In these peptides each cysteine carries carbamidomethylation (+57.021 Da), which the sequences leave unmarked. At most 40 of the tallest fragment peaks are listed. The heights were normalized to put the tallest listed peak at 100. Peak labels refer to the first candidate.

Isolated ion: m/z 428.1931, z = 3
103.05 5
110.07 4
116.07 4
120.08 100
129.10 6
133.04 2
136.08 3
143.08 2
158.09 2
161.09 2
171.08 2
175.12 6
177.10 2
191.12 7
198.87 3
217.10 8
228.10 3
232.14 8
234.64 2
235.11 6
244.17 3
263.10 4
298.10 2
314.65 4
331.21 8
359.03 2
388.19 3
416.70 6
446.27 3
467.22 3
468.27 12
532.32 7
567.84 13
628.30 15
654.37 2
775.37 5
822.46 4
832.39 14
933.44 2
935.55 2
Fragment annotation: {"Imm-H": 110.07, "Imm-F": 120.08, "Imm-C(cam)": 133.04, "y1-NH3": 158.09, "y1": 175.12, "y2": 232.14, "y4++": 234.64, "a2": 235.11, "b2": 263.10, "internal CH": 298.10, "y5++": 314.65, "y3": 331.21, "y6++": 388.19, "y7++": 416.70, "y8++": 467.22, "y4": 468.27, "y5": 628.30, "y6": 775.37, "y7": 832.39, "y8": 933.44}
Call: FDSTGFCHVGR, firm
Molecular formula: C55H79N17O17S
Calculated mass: 1281.5561 Da
Precursor mass error: +1.1 ppm
Precursor neutral mass: 1281.557 Da

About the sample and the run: The sample was obtained from Rattus norvegicus. Digestion enzyme: trypsin.